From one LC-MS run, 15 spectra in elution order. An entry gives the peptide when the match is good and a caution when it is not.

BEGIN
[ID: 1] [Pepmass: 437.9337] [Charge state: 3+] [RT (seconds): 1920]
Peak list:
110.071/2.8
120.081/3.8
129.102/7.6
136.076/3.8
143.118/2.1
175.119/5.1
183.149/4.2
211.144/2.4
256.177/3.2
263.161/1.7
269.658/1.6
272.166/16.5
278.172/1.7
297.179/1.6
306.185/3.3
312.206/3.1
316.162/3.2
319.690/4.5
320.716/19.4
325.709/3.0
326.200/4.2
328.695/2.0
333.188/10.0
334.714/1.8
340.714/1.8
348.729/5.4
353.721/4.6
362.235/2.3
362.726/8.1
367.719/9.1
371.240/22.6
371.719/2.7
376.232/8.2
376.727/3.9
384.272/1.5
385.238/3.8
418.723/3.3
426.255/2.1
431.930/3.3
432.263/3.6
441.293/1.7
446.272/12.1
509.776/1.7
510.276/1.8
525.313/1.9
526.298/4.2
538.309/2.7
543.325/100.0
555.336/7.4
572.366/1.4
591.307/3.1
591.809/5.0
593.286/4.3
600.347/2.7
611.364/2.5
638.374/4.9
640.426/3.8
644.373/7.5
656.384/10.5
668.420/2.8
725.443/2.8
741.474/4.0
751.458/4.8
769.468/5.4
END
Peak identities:
* 120.081 = b2-NH3^2
* 175.119 = y1
* 183.149 = internal-PL-CO
* 211.144 = internal-PL
* 256.177 = b2
* 263.161 = y5-H2O^2
* 269.658 = b5-NH3^2
* 272.166 = y5^2
* 278.172 = b5^2
* 316.162 = y3-NH3
* 325.709 = b6-H2O^2
* 326.200 = b6-NH3^2
* 333.188 = y3
* 334.714 = b6^2
* 376.232 = b7-H2O^2
* 376.727 = b7-NH3^2
* 384.272 = b3
* 385.238 = b7^2
* 431.930 = precursor-H2O^3
* 432.263 = precursor-H2O^3 13C
* 441.293 = b4
* 446.272 = y4
* 525.313 = y5-H2O
* 526.298 = y5-NH3
* 538.309 = b5-NH3
* 543.325 = y5
* 555.336 = b5
* 640.426 = a6
* 644.373 = y6
* 668.420 = b6
* 741.474 = a7
* 751.458 = b7-H2O
* 769.468 = b7
Best hit: RVKGNLTPLTGR
Estimated probability: 99%
Close rivals: -
Monoisotopic mass: 1310.7783 Da
Cleavages seen: 9 of 11
Species: Homo sapiens

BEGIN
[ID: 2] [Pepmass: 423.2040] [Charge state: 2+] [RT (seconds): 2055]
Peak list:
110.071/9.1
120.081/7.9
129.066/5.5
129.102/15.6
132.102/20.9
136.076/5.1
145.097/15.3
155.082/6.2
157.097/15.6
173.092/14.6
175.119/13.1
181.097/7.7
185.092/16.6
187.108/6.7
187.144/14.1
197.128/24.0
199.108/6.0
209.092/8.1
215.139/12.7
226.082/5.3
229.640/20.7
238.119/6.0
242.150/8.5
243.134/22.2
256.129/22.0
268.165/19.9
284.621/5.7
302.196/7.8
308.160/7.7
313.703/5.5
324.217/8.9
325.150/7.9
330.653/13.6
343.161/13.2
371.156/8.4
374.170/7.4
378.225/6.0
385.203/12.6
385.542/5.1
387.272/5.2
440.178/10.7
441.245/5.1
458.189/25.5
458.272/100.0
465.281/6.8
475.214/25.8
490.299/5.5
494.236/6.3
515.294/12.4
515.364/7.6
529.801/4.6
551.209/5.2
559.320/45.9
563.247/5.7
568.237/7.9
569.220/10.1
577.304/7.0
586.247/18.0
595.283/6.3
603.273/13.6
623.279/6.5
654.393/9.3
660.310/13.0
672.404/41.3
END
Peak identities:
* 132.102 = y1
* 157.097 = a2
* 185.092 = b2
* 238.119 = b3-H2O
* 242.150 = y2-H2O
* 243.134 = y2-NH3
* 256.129 = b3
* 325.150 = b4-H2O
* 343.161 = b4
* 371.156 = internal-PASD
* 440.178 = b5-H2O
* 458.189 = b5
* 568.237 = b6-H2O
* 569.220 = b6-NH3
* 586.247 = b6
Best hit: SPASDQQL
Estimated probability: 99%
Close rivals: -
Monoisotopic mass: 844.3927 Da
Cleavages seen: 6 of 7
Species: Homo sapiens

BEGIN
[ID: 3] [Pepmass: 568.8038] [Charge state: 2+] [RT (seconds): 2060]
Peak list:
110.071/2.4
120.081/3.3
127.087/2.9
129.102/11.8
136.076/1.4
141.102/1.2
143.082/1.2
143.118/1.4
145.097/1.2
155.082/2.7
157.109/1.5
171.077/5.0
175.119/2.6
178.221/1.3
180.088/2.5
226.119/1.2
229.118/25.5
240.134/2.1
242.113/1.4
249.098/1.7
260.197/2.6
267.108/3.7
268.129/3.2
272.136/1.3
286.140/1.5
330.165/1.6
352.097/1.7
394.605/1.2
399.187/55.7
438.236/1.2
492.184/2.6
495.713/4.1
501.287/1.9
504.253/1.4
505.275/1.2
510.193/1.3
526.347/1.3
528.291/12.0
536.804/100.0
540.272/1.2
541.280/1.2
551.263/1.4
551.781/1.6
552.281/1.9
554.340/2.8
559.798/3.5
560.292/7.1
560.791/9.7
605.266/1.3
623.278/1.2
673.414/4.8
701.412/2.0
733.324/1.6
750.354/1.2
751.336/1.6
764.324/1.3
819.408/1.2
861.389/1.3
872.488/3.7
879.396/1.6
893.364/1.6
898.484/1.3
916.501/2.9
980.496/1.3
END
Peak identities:
* 120.081 = immonium F
* 157.109 = y1-H2O
* 175.119 = y1
* 272.136 = y2-NH3
* 526.347 = a5
* 536.804 = precursor-CH4SO^2
* 554.340 = b5
* 559.798 = precursor-H2O^2
* 560.292 = precursor-NH3^2
* 560.791 = precursor-NH3^2 13C
* 673.414 = a6
* 701.412 = b6
* 898.484 = b8-CH4SO
* 916.501 = y8-CH4SO
* 980.496 = y8
Best hit: RGQIVFM[Oxidation]NR
Estimated probability: 45%
Close rivals: -

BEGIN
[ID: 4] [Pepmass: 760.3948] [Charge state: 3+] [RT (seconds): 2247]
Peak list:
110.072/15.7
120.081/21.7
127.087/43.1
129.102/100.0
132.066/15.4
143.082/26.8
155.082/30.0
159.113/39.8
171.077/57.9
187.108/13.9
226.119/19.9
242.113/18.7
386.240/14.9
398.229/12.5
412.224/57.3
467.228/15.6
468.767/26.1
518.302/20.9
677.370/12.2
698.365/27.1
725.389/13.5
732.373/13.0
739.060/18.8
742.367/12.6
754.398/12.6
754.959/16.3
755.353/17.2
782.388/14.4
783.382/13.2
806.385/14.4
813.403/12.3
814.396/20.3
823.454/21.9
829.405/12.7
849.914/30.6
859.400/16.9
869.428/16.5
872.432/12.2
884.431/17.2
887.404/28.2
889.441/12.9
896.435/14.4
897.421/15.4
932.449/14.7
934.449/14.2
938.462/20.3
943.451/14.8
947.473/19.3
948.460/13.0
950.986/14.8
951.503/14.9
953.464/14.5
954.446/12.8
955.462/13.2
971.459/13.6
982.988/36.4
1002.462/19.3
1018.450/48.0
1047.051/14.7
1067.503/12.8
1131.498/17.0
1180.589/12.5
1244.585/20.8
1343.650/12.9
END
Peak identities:
* 110.072 = immonium H
* 159.113 = a2
* 187.108 = b2
* 386.240 = b4
* 412.224 = b8^2
* 468.767 = b9^2
* 518.302 = b10^2
* 698.365 = y19^3
* 725.389 = b14^2
* 739.060 = precursor-CH4SO^3
* 754.398 = precursor-H2O^3
* 869.428 = y8-H2O
* 938.462 = y17-H2O^2
* 947.473 = y17^2
* 982.988 = y18^2
* 1002.462 = y9
* 1047.051 = y19^2
* 1067.503 = y10-CH4SO
* 1131.498 = y10
* 1180.589 = y11-CH4SO
* 1244.585 = y11
* 1343.650 = y12
Best hit: SVKAQTAHIVLEDGTKM[Oxidation]KGYS
Estimated probability: 90%
Close rivals: -
Monoisotopic mass: 2278.1627 Da
Cleavages seen: 9 of 20
Species: Homo sapiens

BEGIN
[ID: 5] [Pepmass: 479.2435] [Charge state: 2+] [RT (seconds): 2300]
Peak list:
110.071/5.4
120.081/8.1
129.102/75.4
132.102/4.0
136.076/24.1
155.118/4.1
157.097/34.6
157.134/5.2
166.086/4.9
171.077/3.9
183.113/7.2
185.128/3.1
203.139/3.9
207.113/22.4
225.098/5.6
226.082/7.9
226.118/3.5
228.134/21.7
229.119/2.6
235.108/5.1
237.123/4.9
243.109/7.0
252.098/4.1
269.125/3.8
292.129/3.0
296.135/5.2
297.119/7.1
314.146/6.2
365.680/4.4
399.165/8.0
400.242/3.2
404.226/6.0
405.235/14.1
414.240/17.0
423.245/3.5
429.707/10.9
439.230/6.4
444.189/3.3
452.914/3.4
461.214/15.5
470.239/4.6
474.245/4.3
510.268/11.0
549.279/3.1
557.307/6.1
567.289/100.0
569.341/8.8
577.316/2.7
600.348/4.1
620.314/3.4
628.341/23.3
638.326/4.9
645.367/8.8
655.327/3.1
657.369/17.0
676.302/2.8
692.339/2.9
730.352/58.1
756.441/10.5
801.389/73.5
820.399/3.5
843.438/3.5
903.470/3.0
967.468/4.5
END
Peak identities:
* 129.102 = a2
* 136.076 = immonium Y
* 157.097 = b2
* 207.113 = internal-AY-CO
* 228.134 = b3
* 235.108 = internal-AY
* 292.129 = internal-AYG
* 365.680 = y6^2
* 439.230 = y3
* 470.239 = precursor-H2O^2
* 510.268 = y4
* 549.279 = y5-H2O
* 567.289 = y5
* 730.352 = y6
* 801.389 = y7
Best hit: GVAYGATRY
Estimated probability: 99%
Close rivals: -
Monoisotopic mass: 956.4716 Da
Cleavages seen: 5 of 8
Species: Homo sapiens

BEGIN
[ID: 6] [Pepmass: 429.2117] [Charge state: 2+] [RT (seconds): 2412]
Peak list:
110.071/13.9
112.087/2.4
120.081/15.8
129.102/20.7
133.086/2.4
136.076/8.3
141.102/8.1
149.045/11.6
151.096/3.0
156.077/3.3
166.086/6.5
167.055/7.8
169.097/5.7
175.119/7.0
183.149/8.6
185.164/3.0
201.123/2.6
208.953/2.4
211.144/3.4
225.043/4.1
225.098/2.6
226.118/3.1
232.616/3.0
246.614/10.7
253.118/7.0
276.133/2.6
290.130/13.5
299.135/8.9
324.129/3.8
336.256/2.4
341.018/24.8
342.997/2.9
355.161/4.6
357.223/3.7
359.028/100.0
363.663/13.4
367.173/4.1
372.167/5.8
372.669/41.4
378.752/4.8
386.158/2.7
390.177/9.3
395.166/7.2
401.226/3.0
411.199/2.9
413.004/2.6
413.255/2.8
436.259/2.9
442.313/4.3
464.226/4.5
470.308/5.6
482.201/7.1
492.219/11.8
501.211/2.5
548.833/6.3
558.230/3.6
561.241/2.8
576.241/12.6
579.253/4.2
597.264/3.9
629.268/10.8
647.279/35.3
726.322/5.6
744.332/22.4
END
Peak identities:
* 110.071 = immonium H
* 120.081 = immonium F
* 166.086 = y1
* 183.149 = a2
* 211.144 = b2
* 226.118 = internal-PAG
* 253.118 = y2
* 324.129 = internal-GEH
* 355.161 = internal-PAGE
* 363.663 = y7-H2O^2
* 372.167 = y3-H2O
* 372.669 = y7^2
* 390.177 = y3
* 395.166 = internal-AGEH
* 492.219 = internal-PAGEH
* 501.211 = y4-H2O
* 558.230 = y5-H2O
* 576.241 = y5
* 579.253 = internal-PAGEHS
* 629.268 = y6-H2O
* 647.279 = y6
* 726.322 = y7-H2O
* 744.332 = y7
Best hit: LPAGEHSF
Estimated probability: 95%
Close rivals: -
Monoisotopic mass: 856.4079 Da
Cleavages seen: 6 of 7
Species: Homo sapiens

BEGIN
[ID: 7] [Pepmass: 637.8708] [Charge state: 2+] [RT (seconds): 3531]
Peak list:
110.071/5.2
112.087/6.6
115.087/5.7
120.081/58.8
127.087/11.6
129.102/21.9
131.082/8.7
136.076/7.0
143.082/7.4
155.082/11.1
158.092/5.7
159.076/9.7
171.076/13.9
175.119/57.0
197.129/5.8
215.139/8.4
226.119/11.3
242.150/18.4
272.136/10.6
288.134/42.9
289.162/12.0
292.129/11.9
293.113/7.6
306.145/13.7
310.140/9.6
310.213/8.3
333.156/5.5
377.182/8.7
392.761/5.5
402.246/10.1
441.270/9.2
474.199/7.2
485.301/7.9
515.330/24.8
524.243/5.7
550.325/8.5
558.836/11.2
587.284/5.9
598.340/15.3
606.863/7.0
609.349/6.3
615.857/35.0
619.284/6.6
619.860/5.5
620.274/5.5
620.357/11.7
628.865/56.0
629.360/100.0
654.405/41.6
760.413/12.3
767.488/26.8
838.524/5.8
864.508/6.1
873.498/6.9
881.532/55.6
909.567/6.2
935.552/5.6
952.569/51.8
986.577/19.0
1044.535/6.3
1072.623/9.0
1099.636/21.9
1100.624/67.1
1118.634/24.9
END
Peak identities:
* 112.087 = immonium R-NH3
* 120.081 = immonium F
* 131.082 = a2
* 158.092 = y1-NH3
* 159.076 = b2
* 175.119 = y1
* 272.136 = y2-NH3
* 288.134 = b3-H2O
* 289.162 = y2
* 306.145 = b3
* 333.156 = internal-FAN
* 377.182 = b4
* 392.761 = y6^2
* 402.246 = y3
* 441.270 = y7-NH3^2
* 474.199 = b5-NH3
* 485.301 = y8^2
* 515.330 = y4
* 550.325 = y9-NH3^2
* 558.836 = y9^2
* 587.284 = b6-NH3
* 628.865 = precursor-H2O^2
* 629.360 = precursor-NH3^2
* 654.405 = y5-NH3
* 760.413 = b7
* 767.488 = y6-NH3
* 873.498 = b8
* 881.532 = y7-NH3
* 952.569 = y8-NH3
* 986.577 = b9
* 1072.623 = a10
* 1099.636 = y9-NH3
* 1100.624 = b10
Best hit: GTFANIRLLNR
Estimated probability: 99%
Close rivals: -
Monoisotopic mass: 1273.7255 Da
Cleavages seen: 8 of 10
Species: Homo sapiens

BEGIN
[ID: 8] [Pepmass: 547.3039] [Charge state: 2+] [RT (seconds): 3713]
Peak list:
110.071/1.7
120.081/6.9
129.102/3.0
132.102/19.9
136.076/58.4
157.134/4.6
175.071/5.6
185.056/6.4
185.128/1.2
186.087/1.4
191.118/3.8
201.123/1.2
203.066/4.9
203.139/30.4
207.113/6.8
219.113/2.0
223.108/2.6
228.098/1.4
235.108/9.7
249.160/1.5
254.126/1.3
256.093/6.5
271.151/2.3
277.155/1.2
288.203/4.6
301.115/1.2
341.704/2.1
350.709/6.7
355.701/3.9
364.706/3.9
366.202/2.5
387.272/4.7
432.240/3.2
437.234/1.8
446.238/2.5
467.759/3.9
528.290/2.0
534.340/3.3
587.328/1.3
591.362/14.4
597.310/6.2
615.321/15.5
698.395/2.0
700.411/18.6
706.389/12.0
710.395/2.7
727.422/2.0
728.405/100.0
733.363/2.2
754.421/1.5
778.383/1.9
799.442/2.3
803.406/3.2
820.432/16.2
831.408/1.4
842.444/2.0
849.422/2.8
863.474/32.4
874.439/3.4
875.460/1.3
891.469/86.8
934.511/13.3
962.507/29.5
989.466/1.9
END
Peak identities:
* 132.102 = y1
* 136.076 = immonium Y
* 175.071 = internal-SS
* 185.128 = y2-H2O
* 201.123 = internal-SL
* 203.139 = y2
* 207.113 = internal-YA-CO
* 235.108 = internal-YA
* 249.160 = internal-LY-CO
* 254.126 = b2-NH3
* 271.151 = b2
* 277.155 = internal-LY
* 355.701 = b7-H2O^2
* 364.706 = b7^2
* 366.202 = y3
* 437.234 = b8-H2O^2
* 446.238 = b8^2
* 528.290 = b5
* 587.328 = a6
* 597.310 = b6-H2O
* 615.321 = b6
* 700.411 = a7
* 710.395 = b7-H2O
* 728.405 = b7
* 863.474 = a8
* 874.439 = b8-NH3
* 891.469 = b8
* 934.511 = a9
* 962.507 = b9
Best hit: NRIGSSLYAL
Estimated probability: 99%
Close rivals: -
Monoisotopic mass: 1092.5928 Da
Cleavages seen: 6 of 9
Species: Homo sapiens
Probable co-eluting peptide: DSANDGFVRL (2+, m/z 547.27): b2 203.066, y2 288.203, y3 387.272, y4 534.340, y5 591.362, y6 706.389, y7 820.432

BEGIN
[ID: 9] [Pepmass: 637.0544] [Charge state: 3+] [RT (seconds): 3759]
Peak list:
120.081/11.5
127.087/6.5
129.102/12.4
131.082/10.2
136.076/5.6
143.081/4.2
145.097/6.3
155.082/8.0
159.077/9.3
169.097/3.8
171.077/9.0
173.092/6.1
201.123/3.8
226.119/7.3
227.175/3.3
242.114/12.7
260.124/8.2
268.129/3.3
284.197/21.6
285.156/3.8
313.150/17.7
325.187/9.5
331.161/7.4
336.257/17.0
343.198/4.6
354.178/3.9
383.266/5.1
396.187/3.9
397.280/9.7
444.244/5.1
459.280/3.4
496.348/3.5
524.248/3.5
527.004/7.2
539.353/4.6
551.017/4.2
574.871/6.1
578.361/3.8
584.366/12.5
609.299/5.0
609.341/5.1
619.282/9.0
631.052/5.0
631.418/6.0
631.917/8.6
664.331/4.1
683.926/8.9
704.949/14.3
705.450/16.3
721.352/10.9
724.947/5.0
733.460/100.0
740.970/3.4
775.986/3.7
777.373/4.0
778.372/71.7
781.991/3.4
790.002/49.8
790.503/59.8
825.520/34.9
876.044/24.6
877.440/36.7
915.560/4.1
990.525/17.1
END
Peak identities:
* 120.081 = immonium F
* 131.082 = a2
* 145.097 = internal-AT-CO
* 155.082 = internal-AT-H2O
* 159.077 = b2
* 173.092 = internal-AT
* 227.175 = internal-LL
* 242.114 = b3-H2O
* 260.124 = b3
* 284.197 = internal-GLL
* 313.150 = b4-H2O
* 331.161 = b4
* 343.198 = internal-TALG
* 383.266 = internal-GLLV
* 444.244 = b5
* 539.353 = y9^2
* 574.871 = y10^2
* 584.366 = y16^3
* 631.052 = precursor-H2O^3
* 631.418 = y11^2
* 631.917 = y11^2 13C
* 704.949 = y12^2
* 705.450 = y12^2 13C
* 724.947 = y13-NH3^2
* 733.460 = y13^2
* 790.002 = y14^2
* 790.503 = y14^2 13C
* 825.520 = y15^2
* 876.044 = y16^2
Best hit: SATALGFLAHKRGLLVRV
Estimated probability: 90%
Close rivals: -
Monoisotopic mass: 1908.1421 Da
Cleavages seen: 8 of 17
Species: Homo sapiens

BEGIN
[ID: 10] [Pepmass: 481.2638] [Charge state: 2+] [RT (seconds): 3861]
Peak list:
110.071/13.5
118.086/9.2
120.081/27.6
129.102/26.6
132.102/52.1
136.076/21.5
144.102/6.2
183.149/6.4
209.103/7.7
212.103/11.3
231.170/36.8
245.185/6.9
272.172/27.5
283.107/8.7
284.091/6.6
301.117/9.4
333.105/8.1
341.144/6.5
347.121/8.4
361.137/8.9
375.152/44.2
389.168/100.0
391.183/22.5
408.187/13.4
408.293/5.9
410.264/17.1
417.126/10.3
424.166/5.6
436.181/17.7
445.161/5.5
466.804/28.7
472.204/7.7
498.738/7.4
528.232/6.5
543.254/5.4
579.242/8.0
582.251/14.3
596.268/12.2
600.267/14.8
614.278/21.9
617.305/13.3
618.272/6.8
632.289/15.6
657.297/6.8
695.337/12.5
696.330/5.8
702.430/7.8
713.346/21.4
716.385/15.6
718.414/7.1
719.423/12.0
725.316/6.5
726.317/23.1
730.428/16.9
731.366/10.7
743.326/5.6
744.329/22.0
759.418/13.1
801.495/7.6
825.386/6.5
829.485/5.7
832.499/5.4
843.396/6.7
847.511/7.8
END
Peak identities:
* 132.102 = y1
* 231.170 = y2
* 528.232 = b5-NH3
* 614.278 = b6-H2O
* 632.289 = b6
* 713.346 = b7-H2O
* 731.366 = b7
Best hit: QISDTSVVL
Estimated probability: 90%
Close rivals: -
Monoisotopic mass: 960.5128 Da
Cleavages seen: 3 of 8

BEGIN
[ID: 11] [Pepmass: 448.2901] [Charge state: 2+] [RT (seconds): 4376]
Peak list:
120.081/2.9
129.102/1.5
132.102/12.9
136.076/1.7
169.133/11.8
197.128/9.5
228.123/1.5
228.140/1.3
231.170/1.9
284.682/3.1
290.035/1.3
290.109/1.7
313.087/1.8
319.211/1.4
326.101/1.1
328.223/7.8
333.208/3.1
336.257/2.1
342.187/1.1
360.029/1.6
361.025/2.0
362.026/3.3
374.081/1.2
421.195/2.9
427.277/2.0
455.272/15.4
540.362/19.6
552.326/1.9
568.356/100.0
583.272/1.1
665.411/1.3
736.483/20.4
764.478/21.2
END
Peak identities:
* 132.102 = y1
* 169.133 = internal-PV-CO
* 197.128 = internal-PV
* 228.140 = b4^2
* 231.170 = y2
* 284.682 = b5^2
* 328.223 = y3
* 333.208 = b6^2
* 342.187 = b3
* 427.277 = a4
* 455.272 = b4
* 540.362 = a5
* 568.356 = b5
* 665.411 = b6
* 736.483 = a7
* 764.478 = b7
Best hit: RQGLLPVL
Estimated probability: 98%
Close rivals: -
Monoisotopic mass: 894.5651 Da
Cleavages seen: 5 of 7

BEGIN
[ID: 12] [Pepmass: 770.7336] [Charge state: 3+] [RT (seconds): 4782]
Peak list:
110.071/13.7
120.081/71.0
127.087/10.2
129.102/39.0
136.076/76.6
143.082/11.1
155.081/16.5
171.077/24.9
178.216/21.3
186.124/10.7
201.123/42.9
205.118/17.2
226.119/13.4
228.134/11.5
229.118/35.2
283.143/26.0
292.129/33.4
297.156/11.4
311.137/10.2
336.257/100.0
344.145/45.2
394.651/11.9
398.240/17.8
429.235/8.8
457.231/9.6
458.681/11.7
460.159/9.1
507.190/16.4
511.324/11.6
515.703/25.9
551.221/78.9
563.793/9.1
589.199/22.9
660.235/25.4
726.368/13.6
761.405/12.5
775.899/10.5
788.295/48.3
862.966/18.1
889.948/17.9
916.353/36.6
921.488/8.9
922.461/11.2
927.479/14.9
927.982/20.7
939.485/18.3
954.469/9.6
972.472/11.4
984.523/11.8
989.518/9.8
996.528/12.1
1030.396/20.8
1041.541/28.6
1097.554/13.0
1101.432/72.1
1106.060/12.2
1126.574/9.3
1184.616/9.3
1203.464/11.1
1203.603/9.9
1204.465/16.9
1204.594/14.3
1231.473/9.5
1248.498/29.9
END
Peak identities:
* 110.071 = immonium H
* 201.123 = a2
* 205.118 = y2
* 228.134 = internal-GAV
* 229.118 = b2
* 344.145 = b3
* 429.235 = y8-NH3^2
* 457.231 = b4
* 563.793 = y10^2
* 761.405 = y15-NH3^2
* 862.966 = y17^2
* 889.948 = b17^2
* 927.479 = y18^2
* 927.982 = y18^2 13C
* 939.485 = b18^2
* 989.518 = y9
* 1041.541 = y20^2
* 1097.554 = y21-NH3^2
* 1106.060 = y21^2
* 1126.574 = y10
* 1184.616 = b12
Best hit: VEDLESVGKGAVHDVKDVLDSV
Estimated probability: 90%
Close rivals: -
Monoisotopic mass: 2309.1751 Da
Cleavages seen: 10 of 21
Species: Homo sapiens

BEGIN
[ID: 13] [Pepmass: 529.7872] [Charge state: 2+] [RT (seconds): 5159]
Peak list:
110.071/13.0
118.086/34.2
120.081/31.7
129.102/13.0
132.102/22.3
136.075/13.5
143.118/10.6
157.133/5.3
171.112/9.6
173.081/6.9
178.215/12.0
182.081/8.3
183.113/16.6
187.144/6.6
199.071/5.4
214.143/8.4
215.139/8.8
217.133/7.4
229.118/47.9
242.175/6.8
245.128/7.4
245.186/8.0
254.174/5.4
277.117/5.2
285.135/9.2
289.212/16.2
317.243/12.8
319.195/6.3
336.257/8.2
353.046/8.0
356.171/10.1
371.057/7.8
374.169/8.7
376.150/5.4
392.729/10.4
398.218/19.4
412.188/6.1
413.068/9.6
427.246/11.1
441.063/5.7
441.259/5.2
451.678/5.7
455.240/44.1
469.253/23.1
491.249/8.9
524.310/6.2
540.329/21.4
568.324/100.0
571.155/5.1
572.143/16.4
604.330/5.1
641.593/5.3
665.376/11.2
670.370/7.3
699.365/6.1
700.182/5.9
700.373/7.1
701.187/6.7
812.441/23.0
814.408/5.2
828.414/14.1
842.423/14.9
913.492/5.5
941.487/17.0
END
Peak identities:
* 110.071 = immonium H
* 118.086 = y1
* 120.081 = immonium F
* 143.118 = a2
* 171.112 = b2
* 217.133 = internal-PF-CO
* 229.118 = y2-H2O
* 245.128 = internal-PF
* 277.117 = internal-FE
* 285.135 = internal-FH
* 356.171 = internal-AFH
* 374.169 = internal-PFE
* 398.218 = internal-FHI
* 427.246 = a4
* 455.240 = b4
* 469.253 = internal-AFHI
* 491.249 = y4
* 540.329 = a5
* 568.324 = b5
* 604.330 = y5
* 665.376 = b6
* 812.441 = b7
* 913.492 = a8
* 941.487 = b8
Best hit: VAFHIPFEV
Estimated probability: 99%
Close rivals: -
Monoisotopic mass: 1057.5597 Da
Cleavages seen: 6 of 8
Species: Homo sapiens

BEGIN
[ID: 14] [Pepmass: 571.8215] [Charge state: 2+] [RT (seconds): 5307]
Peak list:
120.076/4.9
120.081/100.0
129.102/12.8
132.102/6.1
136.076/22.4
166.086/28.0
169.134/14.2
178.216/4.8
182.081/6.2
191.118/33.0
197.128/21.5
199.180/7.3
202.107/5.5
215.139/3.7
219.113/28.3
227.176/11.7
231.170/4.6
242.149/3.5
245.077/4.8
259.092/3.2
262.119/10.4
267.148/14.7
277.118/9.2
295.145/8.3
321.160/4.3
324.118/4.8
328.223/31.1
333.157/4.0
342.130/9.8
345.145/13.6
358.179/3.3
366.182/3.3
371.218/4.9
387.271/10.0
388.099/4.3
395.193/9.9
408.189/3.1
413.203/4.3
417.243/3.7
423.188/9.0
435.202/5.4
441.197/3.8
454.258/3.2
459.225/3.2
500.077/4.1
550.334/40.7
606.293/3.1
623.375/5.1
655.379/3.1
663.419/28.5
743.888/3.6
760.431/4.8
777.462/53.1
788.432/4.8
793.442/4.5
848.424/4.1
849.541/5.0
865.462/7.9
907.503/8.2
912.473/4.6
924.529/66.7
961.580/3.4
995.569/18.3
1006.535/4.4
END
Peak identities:
* 120.081 = immonium F
* 132.102 = y1
* 136.076 = immonium Y
* 191.118 = a2
* 219.113 = b2
* 231.170 = y2
* 262.119 = internal-FN
* 333.157 = internal-AFN
* 366.182 = b3
* 387.271 = y3
* 454.258 = y7-NH3^2
* 550.334 = y4
* 663.419 = y5
* 760.431 = y6-NH3
* 777.462 = y6
* 907.503 = y7-NH3
* 912.473 = b7
* 924.529 = y7
* 995.569 = y8
Best hit: FAFNLYRVL
Estimated probability: 99%
Close rivals: -
Monoisotopic mass: 1141.6284 Da
Cleavages seen: 8 of 8
Species: Homo sapiens

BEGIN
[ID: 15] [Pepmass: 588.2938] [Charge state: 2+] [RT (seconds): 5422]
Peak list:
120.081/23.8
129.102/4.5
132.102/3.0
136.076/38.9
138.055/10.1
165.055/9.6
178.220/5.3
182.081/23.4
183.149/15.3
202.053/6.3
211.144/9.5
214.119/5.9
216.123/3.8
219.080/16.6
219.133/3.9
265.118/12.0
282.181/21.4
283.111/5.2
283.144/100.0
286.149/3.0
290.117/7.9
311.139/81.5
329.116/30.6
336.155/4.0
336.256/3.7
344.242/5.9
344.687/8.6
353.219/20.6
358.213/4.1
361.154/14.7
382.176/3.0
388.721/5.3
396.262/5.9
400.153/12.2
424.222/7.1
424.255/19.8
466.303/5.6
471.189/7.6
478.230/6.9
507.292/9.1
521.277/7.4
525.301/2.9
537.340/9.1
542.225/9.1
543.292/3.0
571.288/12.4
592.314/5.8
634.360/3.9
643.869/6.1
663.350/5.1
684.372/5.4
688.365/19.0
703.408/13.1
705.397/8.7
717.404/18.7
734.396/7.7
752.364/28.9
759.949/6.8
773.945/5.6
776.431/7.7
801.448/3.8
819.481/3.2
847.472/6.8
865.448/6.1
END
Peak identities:
* 120.081 = immonium F
* 136.076 = immonium Y
* 182.081 = y1
* 183.149 = internal-LP-CO
* 211.144 = internal-LP
* 214.119 = internal-AAA
* 219.080 = internal-AM[Oxidation]
* 265.118 = y2-CH4SO
* 282.181 = internal-PIA
* 283.144 = a2
* 290.117 = internal-AAM[Oxidation]
* 311.139 = b2
* 329.116 = y2
* 336.155 = y3-CH4SO
* 353.219 = internal-PIAA
* 361.154 = internal-AAAM[Oxidation]
* 400.153 = y3
* 424.222 = b3
* 424.255 = internal-PIAAA
* 471.189 = y4
* 478.230 = y5-CH4SO
* 521.277 = b4
* 542.225 = y5
* 571.288 = internal-PIAAAM[Oxidation]
* 634.360 = b5
* 688.365 = y7-CH4SO
* 705.397 = b6
* 752.364 = y7
* 776.431 = b7
* 801.448 = y8-CH4SO
* 819.481 = a8
* 847.472 = b8
* 865.448 = y8
Best hit: FYLPIAAAM[Oxidation]Y
Estimated probability: 99%
Close rivals: -
Monoisotopic mass: 1174.5733 Da
Cleavages seen: 8 of 9
Species: Homo sapiens

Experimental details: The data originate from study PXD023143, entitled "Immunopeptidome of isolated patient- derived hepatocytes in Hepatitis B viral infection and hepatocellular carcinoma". Sampled organism(s): Homo sapiens. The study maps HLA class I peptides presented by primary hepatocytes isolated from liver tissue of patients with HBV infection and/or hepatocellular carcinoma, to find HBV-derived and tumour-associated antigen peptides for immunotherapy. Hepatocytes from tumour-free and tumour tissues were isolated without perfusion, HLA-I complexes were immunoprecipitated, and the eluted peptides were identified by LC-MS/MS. Experimental condition: extract: HLA-I bound peptides (immunoprecipitation). No protease was used to prepare these peptides. Spectra were recorded on Orbitrap Fusion Lumos using HCD fragmentation.